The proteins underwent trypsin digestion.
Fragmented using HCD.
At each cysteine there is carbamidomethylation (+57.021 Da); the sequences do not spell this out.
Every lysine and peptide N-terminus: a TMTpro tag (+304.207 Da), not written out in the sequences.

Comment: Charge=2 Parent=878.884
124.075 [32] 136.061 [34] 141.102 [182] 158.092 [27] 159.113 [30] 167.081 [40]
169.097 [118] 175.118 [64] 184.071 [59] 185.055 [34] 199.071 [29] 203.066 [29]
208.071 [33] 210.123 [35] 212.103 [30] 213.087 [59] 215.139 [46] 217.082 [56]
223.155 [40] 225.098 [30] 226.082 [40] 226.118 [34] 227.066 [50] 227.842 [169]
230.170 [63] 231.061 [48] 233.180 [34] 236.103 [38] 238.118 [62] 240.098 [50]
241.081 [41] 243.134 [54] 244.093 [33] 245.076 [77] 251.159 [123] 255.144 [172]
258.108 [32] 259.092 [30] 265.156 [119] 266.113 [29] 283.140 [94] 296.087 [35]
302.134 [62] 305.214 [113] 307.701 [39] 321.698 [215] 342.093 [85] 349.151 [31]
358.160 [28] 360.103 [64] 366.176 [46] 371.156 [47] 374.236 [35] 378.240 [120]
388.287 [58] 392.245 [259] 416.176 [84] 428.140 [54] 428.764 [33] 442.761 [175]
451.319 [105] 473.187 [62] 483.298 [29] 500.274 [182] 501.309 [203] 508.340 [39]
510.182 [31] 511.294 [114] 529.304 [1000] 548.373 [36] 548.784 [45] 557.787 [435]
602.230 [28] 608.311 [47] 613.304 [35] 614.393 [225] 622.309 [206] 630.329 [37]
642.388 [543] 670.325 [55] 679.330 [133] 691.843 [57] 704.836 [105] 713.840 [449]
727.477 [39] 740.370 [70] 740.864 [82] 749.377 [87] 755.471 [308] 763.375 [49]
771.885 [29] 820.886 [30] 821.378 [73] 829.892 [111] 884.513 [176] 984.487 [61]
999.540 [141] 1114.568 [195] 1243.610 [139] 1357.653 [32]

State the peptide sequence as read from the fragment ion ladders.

With m/z 878.884 and charge 2+, the precursor has a neutral mass of 1755.753 Da.

The b series goes from the N-terminus, and its starting value is a proton (1.007):
b1 392.245: +391.238 = S with the terminal +304.21
b2 529.304: +137.059 = H
b3 642.388: +113.084 = L/I
b4 755.471: +113.083 = L/I
b5 884.513: +129.042 = E
b6 999.540: +115.027 = D
b7 1114.568: +115.028 = D
b8 1243.610: +129.042 = E
b9 1357.653: +114.043 = N
Between the last b ion and the whole peptide (MH+ - H2O): 381.10 = an unassigned stretch

Combined: SHLLEDDEN<gap 381.10>. These steps give only the mass of each gap. L is written for L/I.

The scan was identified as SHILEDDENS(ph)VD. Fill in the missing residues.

The gap of 381.10 is S(ph)VD, calculated 381.094.
Total: 1755.752 Da calculated, 1755.753 Da from the precursor.

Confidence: 0.99
Fragment annotation: int(DD-CO) (203.066), int(LE-CO) (215.139), int(ED-CO) (217.082), int(EN-H2O) (226.082), int(ED-H2O) (227.066), int(DD) (231.061), int(LE) (243.134), int(EN) (244.093), int(ED) (245.076), y3-H3PO4 (302.134), tag ion (305.214), int(EDD-H2O) (342.093), int(LED) (358.160), int(EDD) (360.103), b1 (392.245), y4-H3PO4 (416.176), int(LEDD) (473.187), b6^2 (500.274), a2 (501.309), b2-H2O (511.294), b2 (529.304), b7-H2O^2 (548.784), b7^2 (557.787), b8-H2O^2 (613.304), a3 (614.393), b8^2 (622.309), b3 (642.388), b9-H2O^2 (670.325), b9^2 (679.330), b10-H3PO4^2 (713.840), a4 (727.477), b4 (755.471), b11-H3PO4^2 (763.375), p-H3PO4^2 (829.892), b5 (884.513), b6 (999.540), b7 (1114.568), b8 (1243.610), b9 (1357.653)